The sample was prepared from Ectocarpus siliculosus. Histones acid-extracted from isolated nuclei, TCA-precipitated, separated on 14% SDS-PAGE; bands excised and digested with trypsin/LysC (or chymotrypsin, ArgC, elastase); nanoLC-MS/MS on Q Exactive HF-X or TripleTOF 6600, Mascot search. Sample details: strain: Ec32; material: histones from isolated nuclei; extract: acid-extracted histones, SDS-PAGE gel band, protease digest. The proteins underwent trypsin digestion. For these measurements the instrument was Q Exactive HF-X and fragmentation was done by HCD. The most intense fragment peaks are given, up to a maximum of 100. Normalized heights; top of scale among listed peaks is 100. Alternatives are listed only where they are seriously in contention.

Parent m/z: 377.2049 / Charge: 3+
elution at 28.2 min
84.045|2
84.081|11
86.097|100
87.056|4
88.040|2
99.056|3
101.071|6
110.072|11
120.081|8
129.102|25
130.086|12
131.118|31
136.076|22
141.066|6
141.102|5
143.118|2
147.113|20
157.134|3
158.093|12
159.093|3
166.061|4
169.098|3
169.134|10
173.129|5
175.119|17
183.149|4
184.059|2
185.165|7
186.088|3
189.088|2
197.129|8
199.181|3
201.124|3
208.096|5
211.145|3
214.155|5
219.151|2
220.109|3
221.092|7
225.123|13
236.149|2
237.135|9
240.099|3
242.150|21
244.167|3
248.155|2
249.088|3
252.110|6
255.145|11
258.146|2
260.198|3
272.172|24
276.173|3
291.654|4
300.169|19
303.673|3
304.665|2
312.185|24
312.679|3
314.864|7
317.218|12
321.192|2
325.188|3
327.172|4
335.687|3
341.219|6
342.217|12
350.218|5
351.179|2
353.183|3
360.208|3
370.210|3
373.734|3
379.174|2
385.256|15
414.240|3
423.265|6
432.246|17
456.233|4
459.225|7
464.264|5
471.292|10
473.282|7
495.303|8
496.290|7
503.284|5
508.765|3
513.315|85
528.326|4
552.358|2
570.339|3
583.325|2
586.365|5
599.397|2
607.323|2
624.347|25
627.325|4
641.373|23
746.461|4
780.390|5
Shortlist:
  LVHNYAN(+0.98)GLK (very strong)
Monoisotopic mass: 1128.5928 Da
Error: +0.1 ppm
Share of listed intensity explained: 32%
Bond coverage: 9 of 9
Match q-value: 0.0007
Measured neutral mass: 1128.593 Da
Fragment annotation:
- K-17 immonium, 84.081
- L/I immonium, 86.097
- N immonium, 87.056
- H immonium, 110.072
- y1-18, 129.102
- y1-17, 130.086
- Y immonium, 136.076
- y1, 147.113
- a2, 185.165
- y2, 260.198
- y3, 317.218
- b3, 350.218
- internal VHN, 351.179
- y4, 432.246
- y8(2+), 459.225
- b4, 464.264
- y5, 503.284
- y9(2+), 508.765
- b5, 627.325
- y7, 780.390